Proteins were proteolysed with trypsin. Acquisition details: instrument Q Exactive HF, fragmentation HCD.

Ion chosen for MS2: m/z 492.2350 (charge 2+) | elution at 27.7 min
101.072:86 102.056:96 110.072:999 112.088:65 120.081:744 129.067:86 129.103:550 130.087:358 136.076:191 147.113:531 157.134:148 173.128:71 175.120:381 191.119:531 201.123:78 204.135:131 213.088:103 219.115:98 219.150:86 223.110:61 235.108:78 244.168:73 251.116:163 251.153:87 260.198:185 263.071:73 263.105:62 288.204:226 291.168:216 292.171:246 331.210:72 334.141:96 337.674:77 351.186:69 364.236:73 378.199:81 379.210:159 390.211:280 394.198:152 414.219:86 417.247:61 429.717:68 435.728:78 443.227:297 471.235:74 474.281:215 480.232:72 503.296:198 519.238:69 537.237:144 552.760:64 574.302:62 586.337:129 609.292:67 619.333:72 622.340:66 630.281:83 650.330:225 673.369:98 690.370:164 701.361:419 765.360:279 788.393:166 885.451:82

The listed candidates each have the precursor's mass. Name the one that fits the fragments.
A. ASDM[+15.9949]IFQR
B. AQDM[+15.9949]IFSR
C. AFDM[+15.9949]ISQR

Answer: C

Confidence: 99%
Identified fragments:
mz,ion
120.081,F immonium
191.119,a2
701.361,y6-CH4SO
175.120,y1
390.211,y3
765.360,y6
650.330,y5
503.296,y4
586.337,y5-CH4SO
219.115,b2
334.141,b3
101.072,Q immonium
112.088,R-NH3 immonium
Looks chimeric with: VPDVQDGVR (2+, m/z 492.76): y3 331.210, y6 673.369, y7 788.393, y8 885.451